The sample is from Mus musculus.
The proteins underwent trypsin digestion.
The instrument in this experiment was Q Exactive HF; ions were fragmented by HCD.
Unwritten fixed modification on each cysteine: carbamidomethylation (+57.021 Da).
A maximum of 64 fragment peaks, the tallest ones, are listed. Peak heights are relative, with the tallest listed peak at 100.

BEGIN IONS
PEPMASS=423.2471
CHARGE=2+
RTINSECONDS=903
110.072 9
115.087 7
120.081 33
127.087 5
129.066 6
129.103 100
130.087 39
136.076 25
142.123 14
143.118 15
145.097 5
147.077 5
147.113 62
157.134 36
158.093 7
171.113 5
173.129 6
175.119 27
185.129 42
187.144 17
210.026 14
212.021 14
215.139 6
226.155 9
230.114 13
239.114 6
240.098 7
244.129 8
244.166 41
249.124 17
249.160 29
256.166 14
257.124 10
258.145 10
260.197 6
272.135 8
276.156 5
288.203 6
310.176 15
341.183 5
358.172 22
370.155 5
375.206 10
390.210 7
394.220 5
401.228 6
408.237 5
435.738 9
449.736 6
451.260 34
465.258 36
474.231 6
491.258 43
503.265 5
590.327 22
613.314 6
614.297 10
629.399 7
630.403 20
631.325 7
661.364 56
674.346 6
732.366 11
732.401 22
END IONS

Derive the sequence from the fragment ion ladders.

Precursor record: m/z 423.2471 | charge 2+ | neutral mass 844.480 Da.

Here is the y series, read from the C-terminus and starting from water plus a proton (19.018):
y1 175.119: +156.101 = R
y3 390.210: +215.091 = possibly N + T, or Q + S (order not shown)
y4 491.258: +101.048 = T
y5 590.327: +99.069 = V
y6 661.364: +71.037 = A
y7 732.401: +71.037 = A
Subtracting the last y ion from MH+: 113.09 = L/I

The b series is read from the N-terminus and starts from a proton (1.007):
b2 185.129: +184.122 = possibly A + L/I (order not shown)
b3 256.166: +71.037 = A

These singly charged ions give only part of the sequence: LAAVT[215.091 Da]R. Leu and Ile weigh the same, so both are written L.

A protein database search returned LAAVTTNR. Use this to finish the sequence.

The gap of 215.091 is TN, calculated 215.091.
Total: 844.477 Da calculated, 844.480 Da from the precursor.

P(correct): 99%
Interpreted peaks:
y6: 661.364
y4: 491.258
b2: 185.129
a2: 157.134
y1: 175.119
y7: 732.401
y5: 590.327
b3: 256.166
y2-NH3: 272.135
y3: 390.210
y1-NH3: 158.093
y4-NH3: 474.231